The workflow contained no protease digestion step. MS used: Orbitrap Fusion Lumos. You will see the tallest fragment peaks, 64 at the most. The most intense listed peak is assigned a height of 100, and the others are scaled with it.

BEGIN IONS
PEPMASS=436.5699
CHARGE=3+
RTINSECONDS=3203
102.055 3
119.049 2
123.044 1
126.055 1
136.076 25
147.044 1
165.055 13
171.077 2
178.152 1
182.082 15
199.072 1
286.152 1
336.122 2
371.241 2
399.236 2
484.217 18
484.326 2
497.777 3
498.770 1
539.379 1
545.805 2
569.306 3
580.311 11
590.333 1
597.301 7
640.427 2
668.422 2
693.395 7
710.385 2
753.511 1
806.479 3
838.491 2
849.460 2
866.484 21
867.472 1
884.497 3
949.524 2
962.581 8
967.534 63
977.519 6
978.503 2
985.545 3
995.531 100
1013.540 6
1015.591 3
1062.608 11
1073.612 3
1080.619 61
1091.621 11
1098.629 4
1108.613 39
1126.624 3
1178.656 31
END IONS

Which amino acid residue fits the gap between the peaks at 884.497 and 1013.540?
Gap 129.043: glutamate (E), residue mass 129.043.

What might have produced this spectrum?
ESERLLRELY
Probability: 99%
Alternatives: nothing close

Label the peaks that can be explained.
182.082 = y1; 580.311 = y4; 693.395 = y5; 806.479 = y6; 962.581 = y7; 1091.621 = y8; 1178.656 = y9; 884.497 = b7; 1013.540 = b8; 1126.624 = b9; 1073.612 = y8-H2O; 199.072 = b2-H2O; 484.217 = b4-H2O; 597.301 = b5-H2O; 710.385 = b6-H2O; 866.484 = b7-H2O; 867.472 = b7-NH3; 995.531 = b8-H2O; 1108.613 = b9-H2O; 102.055 = a1; 985.545 = a8; 1098.629 = a9; 286.152 = internal ER; 399.236 = internal ERL; 539.379 = internal RLLR; 136.076 = imm. Y

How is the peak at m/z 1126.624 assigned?
The peak at m/z 1126.624 is assigned to b9, which represents the first 9 residues (ESERLLREL), charge 1+.

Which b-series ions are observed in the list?
b7, b8 and b9.

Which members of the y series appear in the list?
y1, y4, y5, y6, y7, y8 and y9.

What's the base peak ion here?
m/z 995.531 corresponds to b8-H2O, i.e. the first 8 residues (ESERLLRE), charge 1+ after loss of water.